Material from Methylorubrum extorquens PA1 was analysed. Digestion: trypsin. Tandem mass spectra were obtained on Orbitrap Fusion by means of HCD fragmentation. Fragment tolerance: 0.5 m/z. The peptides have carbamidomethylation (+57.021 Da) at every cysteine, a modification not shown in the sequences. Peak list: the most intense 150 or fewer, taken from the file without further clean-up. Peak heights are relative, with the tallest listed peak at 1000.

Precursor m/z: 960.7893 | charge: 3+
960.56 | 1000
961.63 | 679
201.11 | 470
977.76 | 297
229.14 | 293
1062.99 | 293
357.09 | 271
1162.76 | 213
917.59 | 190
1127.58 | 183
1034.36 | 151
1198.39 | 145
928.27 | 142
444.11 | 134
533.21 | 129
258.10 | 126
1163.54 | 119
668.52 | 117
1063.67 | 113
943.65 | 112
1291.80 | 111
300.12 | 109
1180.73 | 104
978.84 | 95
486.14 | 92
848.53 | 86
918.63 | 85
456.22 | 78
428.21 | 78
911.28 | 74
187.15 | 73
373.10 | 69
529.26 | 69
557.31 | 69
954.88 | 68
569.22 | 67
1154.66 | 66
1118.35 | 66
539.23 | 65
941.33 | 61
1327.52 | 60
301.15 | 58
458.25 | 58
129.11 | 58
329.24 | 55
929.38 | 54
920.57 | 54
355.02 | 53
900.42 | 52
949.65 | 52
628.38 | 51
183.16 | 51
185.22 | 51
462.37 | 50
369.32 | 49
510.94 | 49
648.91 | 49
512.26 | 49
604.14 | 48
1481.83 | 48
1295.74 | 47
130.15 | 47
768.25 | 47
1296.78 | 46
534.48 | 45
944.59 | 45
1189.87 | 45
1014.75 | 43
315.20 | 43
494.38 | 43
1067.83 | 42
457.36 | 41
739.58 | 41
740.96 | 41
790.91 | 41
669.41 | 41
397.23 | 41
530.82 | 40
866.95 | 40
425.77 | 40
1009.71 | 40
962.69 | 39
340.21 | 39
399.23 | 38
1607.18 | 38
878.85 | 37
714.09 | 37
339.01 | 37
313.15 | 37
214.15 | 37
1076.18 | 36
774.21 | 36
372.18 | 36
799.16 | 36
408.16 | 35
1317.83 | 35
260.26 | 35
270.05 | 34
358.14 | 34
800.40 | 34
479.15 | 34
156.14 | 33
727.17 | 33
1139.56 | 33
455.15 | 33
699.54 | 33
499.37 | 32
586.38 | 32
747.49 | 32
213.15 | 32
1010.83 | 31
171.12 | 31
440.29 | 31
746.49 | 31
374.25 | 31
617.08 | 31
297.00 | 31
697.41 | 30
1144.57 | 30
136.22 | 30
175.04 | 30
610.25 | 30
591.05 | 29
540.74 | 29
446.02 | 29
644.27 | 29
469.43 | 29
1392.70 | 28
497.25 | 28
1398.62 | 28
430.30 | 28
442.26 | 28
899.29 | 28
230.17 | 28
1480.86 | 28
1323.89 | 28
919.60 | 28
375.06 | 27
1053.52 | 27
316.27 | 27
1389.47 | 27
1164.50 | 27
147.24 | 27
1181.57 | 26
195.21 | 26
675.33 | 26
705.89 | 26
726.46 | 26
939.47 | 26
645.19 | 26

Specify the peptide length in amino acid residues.
It contains 29 residues.

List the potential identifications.
DIAGEAAEGLVCDVANDNGGGQVVLSGHR
Estimated confidence: 99%

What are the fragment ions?
175.04  y(1)
185.22  y(3)++
201.11  a(2)
229.14  b(2)
300.12  b(3)
357.09  b(4)
358.14  b(4) 13C
369.32  y(3)
456.22  y(4)
458.25  a(5)
486.14  b(5)
494.38  y(15)+++
539.23  b(6)-H2O
557.31  b(6)
569.22  y(5)
610.25  b(7)-H2O
628.38  b(7)
668.52  y(6)
669.41  y(6) 13C
740.96  y(15)++
928.27  y(18)++
954.88  prec-H2O+++
977.76  y(19)++
1009.71  y(10)
1010.83  y(10) 13C
1034.36  y(20)++
1062.99  y(21)++
1162.76  y(23)++
1180.73  y(12)
1181.57  y(12) 13C
1198.39  y(24)++
1295.74  y(13)
1296.78  y(13) 13C
1480.86  y(15)

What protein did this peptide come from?
Malonyl CoA-acyl carrier protein transacylase (fabD, A0AAX3WK24), residues 148 to 176.

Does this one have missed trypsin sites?
No site was missed.